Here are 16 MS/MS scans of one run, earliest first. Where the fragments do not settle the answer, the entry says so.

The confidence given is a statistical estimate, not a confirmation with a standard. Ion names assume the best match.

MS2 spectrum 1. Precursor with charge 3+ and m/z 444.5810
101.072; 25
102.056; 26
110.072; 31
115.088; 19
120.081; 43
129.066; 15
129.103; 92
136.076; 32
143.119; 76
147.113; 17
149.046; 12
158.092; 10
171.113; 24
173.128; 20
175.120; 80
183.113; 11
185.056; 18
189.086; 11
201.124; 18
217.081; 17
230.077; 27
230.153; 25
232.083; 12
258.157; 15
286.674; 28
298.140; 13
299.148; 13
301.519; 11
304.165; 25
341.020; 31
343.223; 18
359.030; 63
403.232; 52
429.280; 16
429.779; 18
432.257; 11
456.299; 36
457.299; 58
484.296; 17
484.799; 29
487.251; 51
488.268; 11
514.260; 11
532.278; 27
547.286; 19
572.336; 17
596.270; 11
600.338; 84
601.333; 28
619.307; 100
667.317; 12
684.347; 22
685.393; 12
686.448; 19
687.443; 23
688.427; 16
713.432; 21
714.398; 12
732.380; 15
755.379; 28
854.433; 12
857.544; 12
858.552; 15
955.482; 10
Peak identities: imm(E) at 102.06; a1 at 143.12; y1-NH3 at 158.09; b1 at 171.11; y1 at 175.12; y2 at 304.17; b5 at 487.25; y4-H2O at 514.26; y4 at 532.28; b6 at 600.34; y5 at 619.31; b7 at 713.43; y6 at 732.38
Sequence: (+57.02)-IGASTLLSDIER
Estimated confidence: 70%
Close rivals: another sequence or form - 30%
Precursor neutral mass: 1330.721 Da

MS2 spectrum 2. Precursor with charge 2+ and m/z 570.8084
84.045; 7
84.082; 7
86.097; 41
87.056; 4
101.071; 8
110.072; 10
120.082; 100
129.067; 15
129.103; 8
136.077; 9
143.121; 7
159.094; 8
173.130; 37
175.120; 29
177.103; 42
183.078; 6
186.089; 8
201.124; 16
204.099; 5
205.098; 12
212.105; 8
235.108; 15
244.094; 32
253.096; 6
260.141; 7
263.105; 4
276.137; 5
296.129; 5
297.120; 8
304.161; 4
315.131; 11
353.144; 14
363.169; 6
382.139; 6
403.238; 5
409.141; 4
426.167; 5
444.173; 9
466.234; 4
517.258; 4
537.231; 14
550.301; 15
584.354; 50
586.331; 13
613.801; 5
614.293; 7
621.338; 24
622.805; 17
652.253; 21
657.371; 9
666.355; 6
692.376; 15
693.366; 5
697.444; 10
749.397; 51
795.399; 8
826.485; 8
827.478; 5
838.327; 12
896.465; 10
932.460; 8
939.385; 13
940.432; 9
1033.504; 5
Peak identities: imm(E-H2O) at 84.05; imm(L/I) at 86.10; imm(N) at 87.06; imm(Q) at 101.07; y1 at 175.12; b3-H2O at 297.12; b3 at 315.13; b4-H2O at 426.17; b4 at 444.17; y5 at 584.35; y6 at 697.44; y7 at 826.49
Sequence: (+27.99)-TGQEIPVNVR
Estimated confidence: 25%
Close rivals: another sequence or form - 75%
Precursor neutral mass: 1139.602 Da

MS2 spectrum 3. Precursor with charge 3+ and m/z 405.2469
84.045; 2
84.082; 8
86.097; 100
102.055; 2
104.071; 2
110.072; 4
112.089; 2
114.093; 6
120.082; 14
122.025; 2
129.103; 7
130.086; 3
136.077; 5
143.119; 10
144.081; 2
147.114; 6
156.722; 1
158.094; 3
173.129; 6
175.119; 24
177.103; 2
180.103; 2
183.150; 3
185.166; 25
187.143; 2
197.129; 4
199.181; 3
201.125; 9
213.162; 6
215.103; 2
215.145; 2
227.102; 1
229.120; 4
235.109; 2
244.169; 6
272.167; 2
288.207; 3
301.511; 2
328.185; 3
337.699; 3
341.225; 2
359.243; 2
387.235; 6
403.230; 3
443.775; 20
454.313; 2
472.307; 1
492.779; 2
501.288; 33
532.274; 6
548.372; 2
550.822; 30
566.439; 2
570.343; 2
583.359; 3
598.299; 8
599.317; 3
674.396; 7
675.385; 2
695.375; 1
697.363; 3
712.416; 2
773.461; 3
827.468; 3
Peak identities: imm(E-H2O) at 84.05; imm(L/I) at 86.10; imm(E) at 102.06; imm(R-NH3) at 112.09; y1-NH3 at 158.09; y1 at 175.12; a2 at 185.17; int(DL-CO) at 201.13; b2 at 213.16; int(VD) at 215.10; int(DL) at 229.12; b3 at 328.19; y5^2 at 337.70; y6^2 at 387.24; y3 at 403.23; y7^2 at 443.78; y8-NH3^2 at 492.78; y8^2 at 501.29; y4 at 532.27; y9^2 at 550.82; y5 at 674.40; y6 at 773.46
Sequence: IVDLVK(+14.02)ELDR
Estimated confidence: 90%
Close rivals: none found
Precursor error: +9.1 ppm
Bond coverage: 8 of 9
From protein: Alpha-1-antitrypsin (SERPINA1, P01009)
Protein's organism: Homo sapiens
Precursor neutral mass: 1212.719 Da

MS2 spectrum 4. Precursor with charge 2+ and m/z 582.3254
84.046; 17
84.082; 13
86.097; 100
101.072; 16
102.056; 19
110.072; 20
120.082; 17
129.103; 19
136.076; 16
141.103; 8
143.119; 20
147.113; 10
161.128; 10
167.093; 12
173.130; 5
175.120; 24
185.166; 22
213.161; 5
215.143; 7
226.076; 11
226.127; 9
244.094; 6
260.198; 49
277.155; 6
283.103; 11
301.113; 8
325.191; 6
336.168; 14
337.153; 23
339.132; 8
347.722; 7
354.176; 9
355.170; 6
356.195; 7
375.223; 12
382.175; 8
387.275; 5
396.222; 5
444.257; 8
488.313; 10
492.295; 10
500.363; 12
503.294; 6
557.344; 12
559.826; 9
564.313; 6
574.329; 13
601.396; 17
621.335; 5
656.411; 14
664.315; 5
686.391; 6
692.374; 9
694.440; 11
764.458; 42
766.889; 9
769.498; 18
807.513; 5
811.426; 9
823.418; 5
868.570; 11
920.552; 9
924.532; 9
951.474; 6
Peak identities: no assignments
Sequence: unidentified
Precursor neutral mass: 1162.636 Da

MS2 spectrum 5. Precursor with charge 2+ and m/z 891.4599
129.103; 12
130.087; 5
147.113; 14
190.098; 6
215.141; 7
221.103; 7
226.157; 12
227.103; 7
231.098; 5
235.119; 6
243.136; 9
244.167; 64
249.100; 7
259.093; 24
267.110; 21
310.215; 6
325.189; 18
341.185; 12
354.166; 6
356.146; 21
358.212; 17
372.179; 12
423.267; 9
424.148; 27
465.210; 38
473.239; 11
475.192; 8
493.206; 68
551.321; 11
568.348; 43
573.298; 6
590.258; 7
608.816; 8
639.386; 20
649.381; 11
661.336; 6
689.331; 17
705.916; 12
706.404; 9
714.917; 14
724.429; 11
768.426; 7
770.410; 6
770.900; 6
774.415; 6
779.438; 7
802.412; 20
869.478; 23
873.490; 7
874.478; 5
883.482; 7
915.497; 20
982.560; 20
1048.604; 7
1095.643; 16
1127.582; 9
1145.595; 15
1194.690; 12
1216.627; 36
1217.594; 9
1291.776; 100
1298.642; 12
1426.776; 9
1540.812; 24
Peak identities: no assignments
Sequence: unassigned
Precursor neutral mass: 1780.905 Da

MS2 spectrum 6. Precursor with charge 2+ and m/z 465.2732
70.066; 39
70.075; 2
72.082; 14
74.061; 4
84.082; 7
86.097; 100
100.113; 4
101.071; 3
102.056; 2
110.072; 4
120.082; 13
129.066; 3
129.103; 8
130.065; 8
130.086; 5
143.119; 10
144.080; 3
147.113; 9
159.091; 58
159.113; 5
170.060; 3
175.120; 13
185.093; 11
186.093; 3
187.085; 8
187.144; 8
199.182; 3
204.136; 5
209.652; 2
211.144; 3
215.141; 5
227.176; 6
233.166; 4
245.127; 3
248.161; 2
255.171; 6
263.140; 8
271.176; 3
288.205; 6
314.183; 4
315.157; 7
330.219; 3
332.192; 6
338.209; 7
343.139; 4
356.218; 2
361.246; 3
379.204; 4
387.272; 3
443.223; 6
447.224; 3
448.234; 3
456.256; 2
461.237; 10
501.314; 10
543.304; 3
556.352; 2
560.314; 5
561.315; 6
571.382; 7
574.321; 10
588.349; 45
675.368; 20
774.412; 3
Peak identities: imm(T) at 74.06; imm(K-NH3) at 84.08; imm(L/I) at 86.10; imm(Q) at 101.07; imm(E) at 102.06; y1-H2O at 129.10; y1-NH3 at 130.09; y1 at 147.11; y2 at 204.14; a2 at 227.18; b2 at 255.17; y3-H2O at 314.18; y3 at 332.19; b3-H2O at 338.21; b3 at 356.22; y4-H2O at 443.22; y4 at 461.24; y5 at 574.32; y6 at 675.37
Sequence: (+27.99)-LITLEQGK
Estimated confidence: 90%
Close rivals: none found
Precursor error: +9.6 ppm
Bond coverage: 6 of 7
From protein: Methylmalonate-semialdehyde/malonate-semialdehyde dehydrogenase [acylating], mitochondrial (ALDH6A1, Q02252)
Protein's organism: Homo sapiens
Precursor neutral mass: 928.532 Da

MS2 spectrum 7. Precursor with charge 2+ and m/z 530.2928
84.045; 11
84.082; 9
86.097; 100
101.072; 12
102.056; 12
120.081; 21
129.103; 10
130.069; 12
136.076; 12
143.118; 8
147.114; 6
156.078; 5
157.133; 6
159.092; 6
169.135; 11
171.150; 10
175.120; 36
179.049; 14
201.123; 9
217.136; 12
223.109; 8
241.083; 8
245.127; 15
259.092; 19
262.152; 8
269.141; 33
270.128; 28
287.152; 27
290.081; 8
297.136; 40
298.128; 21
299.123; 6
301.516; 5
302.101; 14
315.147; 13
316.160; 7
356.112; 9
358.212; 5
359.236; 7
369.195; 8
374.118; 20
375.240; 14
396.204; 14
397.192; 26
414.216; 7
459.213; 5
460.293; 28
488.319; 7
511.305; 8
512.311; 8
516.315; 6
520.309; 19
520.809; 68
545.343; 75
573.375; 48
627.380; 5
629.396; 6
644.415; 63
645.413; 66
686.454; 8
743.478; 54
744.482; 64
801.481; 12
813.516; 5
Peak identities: imm(E-H2O) at 84.05; imm(L/I) at 86.10; a1 at 102.06; y1 at 175.12; b2-H2O at 241.08; b2 at 259.09; b3-H2O at 356.11; y3 at 359.24; b3 at 374.12; y4 at 460.29; y5 at 573.38; y6 at 686.45; y7 at 801.48
Sequence: (+27.99)-TEDIITAIR
Estimated confidence: 80%
Close rivals: another sequence or form - 20%
Precursor neutral mass: 1058.571 Da

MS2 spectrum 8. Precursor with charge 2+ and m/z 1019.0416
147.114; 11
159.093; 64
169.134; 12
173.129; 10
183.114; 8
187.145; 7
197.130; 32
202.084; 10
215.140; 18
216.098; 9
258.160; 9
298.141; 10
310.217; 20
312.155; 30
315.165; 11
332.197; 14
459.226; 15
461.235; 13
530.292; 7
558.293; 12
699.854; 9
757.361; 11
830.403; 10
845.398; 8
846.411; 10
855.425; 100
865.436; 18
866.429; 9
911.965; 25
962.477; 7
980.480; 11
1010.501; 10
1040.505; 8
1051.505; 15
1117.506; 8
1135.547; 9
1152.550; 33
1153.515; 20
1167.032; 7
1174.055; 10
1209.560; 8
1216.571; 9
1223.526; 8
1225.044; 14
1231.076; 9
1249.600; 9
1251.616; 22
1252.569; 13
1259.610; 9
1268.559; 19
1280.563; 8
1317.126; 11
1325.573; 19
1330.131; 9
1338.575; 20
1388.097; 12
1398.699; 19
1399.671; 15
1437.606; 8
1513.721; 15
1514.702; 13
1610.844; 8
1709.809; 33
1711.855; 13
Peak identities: y1 at 147.11; a2 at 187.15; b2-H2O at 197.13; b2 at 215.14; b3-H2O at 310.22; int(PVD) at 312.16; y3-NH3 at 315.17; y3 at 332.20; int(PVDF) at 459.23; y4 at 461.24; int(PVDFV) at 558.29; y12^2 at 699.85; y13^2 at 757.36; y15-H2O^2 at 846.41; y15^2 at 855.43; y7 at 865.44; y16^2 at 911.97; y17^2 at 962.48; y8 at 980.48; prec-NH3^2 at 1010.50; y9 at 1051.51; y10-NH3 at 1135.55; y10 at 1152.55; y11 at 1251.62; y12 at 1398.70; y13 at 1513.72; y15 at 1709.81
Sequence: ITLPVDFVTADK(+14.02)FDENAK
Estimated confidence: 65%
Close rivals: ITLPVDFVTADKFD(+14.02)ENAK - 20%; another sequence or form - 15%
From protein: Phosphoglycerate kinase 1 (PGK1, P00558)
Protein's organism: Homo sapiens
Precursor neutral mass: 2036.069 Da

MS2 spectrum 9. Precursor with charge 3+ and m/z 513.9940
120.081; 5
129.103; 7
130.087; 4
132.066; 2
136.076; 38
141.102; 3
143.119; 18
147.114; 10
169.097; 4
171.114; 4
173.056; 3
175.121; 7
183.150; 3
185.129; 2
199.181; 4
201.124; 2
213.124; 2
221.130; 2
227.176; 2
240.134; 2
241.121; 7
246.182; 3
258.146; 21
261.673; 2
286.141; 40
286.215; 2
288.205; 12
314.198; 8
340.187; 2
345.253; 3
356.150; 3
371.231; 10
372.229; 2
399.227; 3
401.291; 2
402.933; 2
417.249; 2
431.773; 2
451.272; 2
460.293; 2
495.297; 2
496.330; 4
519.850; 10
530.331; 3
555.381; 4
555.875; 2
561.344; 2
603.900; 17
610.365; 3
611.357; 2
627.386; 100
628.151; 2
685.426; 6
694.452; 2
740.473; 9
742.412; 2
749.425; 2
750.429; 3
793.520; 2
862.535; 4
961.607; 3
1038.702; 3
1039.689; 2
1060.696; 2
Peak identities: y1-H2O at 129.10; y1-NH3 at 130.09; imm(Y) at 136.08; a2 at 143.12; y1 at 147.11; b2 at 171.11; y2 at 246.18; y3 at 345.25; y11^3 at 402.93; y9^2 at 519.85; y10^2 at 555.38; y11^2 at 603.90; y12^2 at 685.43; int(PLK(+14.02)IID) at 694.45; y9 at 1038.70
Sequence: GLYPAPLK(+14.02)IIDVVK
Estimated confidence: 30%
Close rivals: GLYPAPLKIID(+14.02)VVK - 10%; another sequence or form - 60%
Precursor neutral mass: 1538.960 Da

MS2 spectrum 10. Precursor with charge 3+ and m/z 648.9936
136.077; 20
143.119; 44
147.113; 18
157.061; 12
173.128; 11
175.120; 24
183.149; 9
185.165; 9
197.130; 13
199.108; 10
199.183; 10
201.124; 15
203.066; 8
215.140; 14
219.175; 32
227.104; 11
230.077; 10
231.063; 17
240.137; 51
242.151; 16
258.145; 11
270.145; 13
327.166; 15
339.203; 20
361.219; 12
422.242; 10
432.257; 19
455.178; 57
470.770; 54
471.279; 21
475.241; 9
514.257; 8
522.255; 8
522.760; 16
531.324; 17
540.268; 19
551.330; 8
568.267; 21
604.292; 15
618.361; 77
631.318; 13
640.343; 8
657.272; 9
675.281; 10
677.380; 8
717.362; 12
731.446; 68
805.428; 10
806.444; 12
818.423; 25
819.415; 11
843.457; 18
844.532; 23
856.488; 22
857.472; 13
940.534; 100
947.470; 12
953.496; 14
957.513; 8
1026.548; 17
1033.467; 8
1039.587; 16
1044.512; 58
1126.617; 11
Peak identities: y1 at 175.12; y3 at 475.24; y8-NH3^2 at 514.26; y8^2 at 522.76; y4 at 604.29; b7-H2O at 657.27; b7 at 675.28; y5 at 717.36; y6 at 818.42; y7 at 947.47; y8 at 1044.51
Sequence: C(+57.02)LAGGESLLPETLENWR
Estimated confidence: 90%
Close rivals: none found
Precursor error: +9.2 ppm
Bond coverage: 8 of 16
From protein: Acyl-coenzyme A synthetase ACSM2B, mitochondrial (ACSM2B, Q68CK6)
Protein's organism: Homo sapiens
Precursor neutral mass: 1943.959 Da

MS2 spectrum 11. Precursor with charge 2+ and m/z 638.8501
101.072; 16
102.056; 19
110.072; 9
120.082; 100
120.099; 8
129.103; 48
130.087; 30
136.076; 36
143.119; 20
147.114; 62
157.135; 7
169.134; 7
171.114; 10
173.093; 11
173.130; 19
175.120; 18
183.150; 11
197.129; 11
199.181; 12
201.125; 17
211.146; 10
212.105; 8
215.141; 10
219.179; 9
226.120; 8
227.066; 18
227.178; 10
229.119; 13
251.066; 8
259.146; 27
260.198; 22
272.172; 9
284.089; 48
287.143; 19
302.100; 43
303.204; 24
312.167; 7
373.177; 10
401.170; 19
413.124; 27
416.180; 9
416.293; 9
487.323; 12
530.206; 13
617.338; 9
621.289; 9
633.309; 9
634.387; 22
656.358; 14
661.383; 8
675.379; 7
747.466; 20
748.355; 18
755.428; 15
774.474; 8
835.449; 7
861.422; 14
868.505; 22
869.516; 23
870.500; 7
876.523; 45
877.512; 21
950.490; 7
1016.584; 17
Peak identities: imm(E) at 102.06; imm(F) at 120.08; y1-H2O at 129.10; y1-NH3 at 130.09; y1 at 147.11; b2-H2O at 227.07; b3-H2O at 284.09; b3 at 302.10; y3 at 303.20; b4 at 401.17; y4 at 416.29; y5 at 487.32; b5 at 530.21; y6 at 634.39; y7 at 747.47; y8 at 876.52
Sequence: (+27.99)-ESGVELFAIGVK
Estimated confidence: 90%
Close rivals: none found
Precursor error: +11.4 ppm
Bond coverage: 8 of 11
From protein: Collagen alpha-1(XIV) chain (COL14A1, Q05707)
Protein's organism: Homo sapiens
Precursor neutral mass: 1275.686 Da

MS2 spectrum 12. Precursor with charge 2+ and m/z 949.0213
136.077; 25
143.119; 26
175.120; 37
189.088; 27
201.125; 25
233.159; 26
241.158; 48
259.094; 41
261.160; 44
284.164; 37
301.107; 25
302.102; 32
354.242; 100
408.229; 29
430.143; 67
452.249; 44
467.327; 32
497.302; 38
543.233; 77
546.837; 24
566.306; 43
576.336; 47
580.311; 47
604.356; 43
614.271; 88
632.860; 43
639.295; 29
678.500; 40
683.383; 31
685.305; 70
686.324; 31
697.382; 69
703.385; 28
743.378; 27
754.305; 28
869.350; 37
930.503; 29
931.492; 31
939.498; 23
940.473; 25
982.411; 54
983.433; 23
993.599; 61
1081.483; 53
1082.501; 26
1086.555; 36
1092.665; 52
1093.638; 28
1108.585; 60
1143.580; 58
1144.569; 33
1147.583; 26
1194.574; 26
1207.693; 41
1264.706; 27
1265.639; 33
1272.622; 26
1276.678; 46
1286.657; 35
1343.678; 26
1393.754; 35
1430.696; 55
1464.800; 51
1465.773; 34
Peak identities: b2 at 241.16; b3 at 354.24; b4 at 467.33; y7 at 743.38; y10 at 1086.56; y11 at 1143.58; y12 at 1272.62; y13 at 1343.68; y14 at 1430.70
Sequence: (+27.99)-VIIISAEGPVFSSGHDLK
Estimated confidence: 30%
Close rivals: another sequence or form - 70%
Precursor neutral mass: 1896.028 Da

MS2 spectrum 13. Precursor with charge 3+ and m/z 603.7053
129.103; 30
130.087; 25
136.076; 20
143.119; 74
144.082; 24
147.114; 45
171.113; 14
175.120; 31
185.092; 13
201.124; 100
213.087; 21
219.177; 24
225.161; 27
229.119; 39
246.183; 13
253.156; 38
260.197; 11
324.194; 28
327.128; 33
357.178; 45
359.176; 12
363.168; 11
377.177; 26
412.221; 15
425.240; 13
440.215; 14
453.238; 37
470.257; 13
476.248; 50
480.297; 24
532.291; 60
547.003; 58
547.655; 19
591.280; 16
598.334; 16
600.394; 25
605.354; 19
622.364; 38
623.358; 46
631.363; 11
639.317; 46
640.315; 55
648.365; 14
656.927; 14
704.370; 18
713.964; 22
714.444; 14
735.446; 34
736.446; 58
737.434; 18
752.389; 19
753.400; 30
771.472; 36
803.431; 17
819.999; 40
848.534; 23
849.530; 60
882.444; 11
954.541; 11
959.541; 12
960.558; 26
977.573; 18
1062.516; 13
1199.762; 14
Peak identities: y1-H2O at 129.10; y1-NH3 at 130.09; a2 at 143.12; y1 at 147.11; b2 at 171.11; y2 at 246.18; y15^3 at 547.00; y11^2 at 600.39; y13^2 at 713.96; y14^2 at 771.47; y15^2 at 820.00
Sequence: GLPDNISSVLNK(+14.02)LVVVK
Estimated confidence: 35%
Close rivals: another sequence or form - 65%
Precursor neutral mass: 1808.094 Da

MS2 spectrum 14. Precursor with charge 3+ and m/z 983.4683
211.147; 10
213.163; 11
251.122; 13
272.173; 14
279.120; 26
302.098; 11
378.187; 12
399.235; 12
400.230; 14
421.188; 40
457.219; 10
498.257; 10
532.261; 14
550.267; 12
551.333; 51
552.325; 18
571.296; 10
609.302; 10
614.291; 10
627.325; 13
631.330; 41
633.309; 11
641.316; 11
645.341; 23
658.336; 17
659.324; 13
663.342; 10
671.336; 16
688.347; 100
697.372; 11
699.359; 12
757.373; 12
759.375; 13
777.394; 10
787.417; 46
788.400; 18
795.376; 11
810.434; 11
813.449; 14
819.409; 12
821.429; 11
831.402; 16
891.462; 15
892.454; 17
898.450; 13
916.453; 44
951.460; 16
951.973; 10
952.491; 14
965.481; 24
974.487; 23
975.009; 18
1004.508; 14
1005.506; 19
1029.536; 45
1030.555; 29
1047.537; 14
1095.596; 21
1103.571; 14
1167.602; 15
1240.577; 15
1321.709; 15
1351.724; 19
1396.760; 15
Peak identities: a2 at 251.12; b2 at 279.12; b3 at 378.19; y3 at 421.19; b5-H2O at 532.26; b5 at 550.27; y5-NH3 at 614.29; y5 at 631.33; b6-H2O at 645.34; b6 at 663.34; y6 at 688.35; y7 at 787.42; b8 at 821.43; y8-H2O at 898.45; y8 at 916.45; b10-H2O at 1005.51; y9 at 1029.54
Sequence: FMVATLGTTTC(+57.02)C(+57.02)SFDNLLEVGPIC(+57.02)NK
Estimated confidence: 90%
Close rivals: none found
Precursor error: +8.2 ppm
Bond coverage: 11 of 25
From protein: Aromatic-L-amino-acid decarboxylase (DDC, P20711)
Protein's organism: Homo sapiens
Precursor neutral mass: 2947.383 Da

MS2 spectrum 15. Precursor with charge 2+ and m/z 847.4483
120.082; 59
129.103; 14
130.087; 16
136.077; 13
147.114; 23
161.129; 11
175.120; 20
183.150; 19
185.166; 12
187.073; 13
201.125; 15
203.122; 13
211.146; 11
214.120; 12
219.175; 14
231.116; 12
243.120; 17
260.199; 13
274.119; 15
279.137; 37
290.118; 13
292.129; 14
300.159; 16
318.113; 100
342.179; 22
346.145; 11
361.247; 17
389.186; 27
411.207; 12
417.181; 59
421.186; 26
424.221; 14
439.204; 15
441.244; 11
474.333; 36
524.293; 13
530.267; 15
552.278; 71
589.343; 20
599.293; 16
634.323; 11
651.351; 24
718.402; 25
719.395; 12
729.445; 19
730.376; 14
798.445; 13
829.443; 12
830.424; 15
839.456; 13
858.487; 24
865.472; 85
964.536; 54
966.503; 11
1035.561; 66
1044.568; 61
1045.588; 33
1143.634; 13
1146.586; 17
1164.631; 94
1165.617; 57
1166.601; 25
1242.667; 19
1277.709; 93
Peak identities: no assignments
Sequence: no reliable match
Precursor neutral mass: 1692.882 Da

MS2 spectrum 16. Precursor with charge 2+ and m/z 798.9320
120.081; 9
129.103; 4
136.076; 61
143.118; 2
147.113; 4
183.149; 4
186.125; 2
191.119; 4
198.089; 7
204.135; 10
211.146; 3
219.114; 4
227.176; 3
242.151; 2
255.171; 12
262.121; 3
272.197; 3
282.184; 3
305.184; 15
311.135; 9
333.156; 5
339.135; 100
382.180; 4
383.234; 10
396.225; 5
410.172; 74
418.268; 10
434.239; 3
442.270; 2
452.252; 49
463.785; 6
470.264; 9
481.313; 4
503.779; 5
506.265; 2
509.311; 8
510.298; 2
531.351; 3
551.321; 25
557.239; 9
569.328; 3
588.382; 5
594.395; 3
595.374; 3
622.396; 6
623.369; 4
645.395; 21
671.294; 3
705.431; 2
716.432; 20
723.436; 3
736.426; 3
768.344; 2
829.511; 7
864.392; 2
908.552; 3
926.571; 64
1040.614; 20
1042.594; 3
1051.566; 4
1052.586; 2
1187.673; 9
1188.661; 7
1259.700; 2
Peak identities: imm(F) at 120.08; y1-H2O at 129.10; imm(Y) at 136.08; y1 at 147.11; int(PL-CO) at 183.15; y2-H2O at 186.13; int(AF-CO) at 191.12; y2 at 204.14; int(PL) at 211.15; int(AF) at 219.11; int(LL) at 227.18; int(LAG) at 242.15; int(FN) at 262.12; int(PLA) at 282.18; y3 at 305.18; a2 at 311.14; int(AFN) at 333.16; b2 at 339.14; a3 at 382.18; int(NPLA) at 396.23; b3 at 410.17; y4 at 418.27; y10^2 at 463.79; int(PLAGGL) at 509.31; y5 at 531.35; b4 at 557.24; y7 at 645.40; y8 at 716.43; b6 at 768.34; y9 at 829.51; b7-NH3 at 864.39; y10-H2O at 908.55; y10 at 926.57; y11 at 1040.61; y12 at 1187.67
Sequence: (+27.99)-FYAFNPLAGGLLTGK
Estimated confidence: 90%
Close rivals: none found
Precursor error: +9.2 ppm
Bond coverage: 12 of 14
From protein: Aldo-keto reductase family 7 member A3 (AKR7A3, O95154)
Protein's organism: Homo sapiens
Precursor neutral mass: 1595.849 Da

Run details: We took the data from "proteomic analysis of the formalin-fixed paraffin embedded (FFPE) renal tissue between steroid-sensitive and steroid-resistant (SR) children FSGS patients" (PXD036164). Organism of origin: Homo sapiens. Sample conditions: material: kidney biopsy, formalin-fixed paraffin-embedded; clinical group: focal segmental glomerulosclerosis (children). Proteolytic enzyme: trypsin. Fragmentation: HCD; instrument: Q Exactive HF.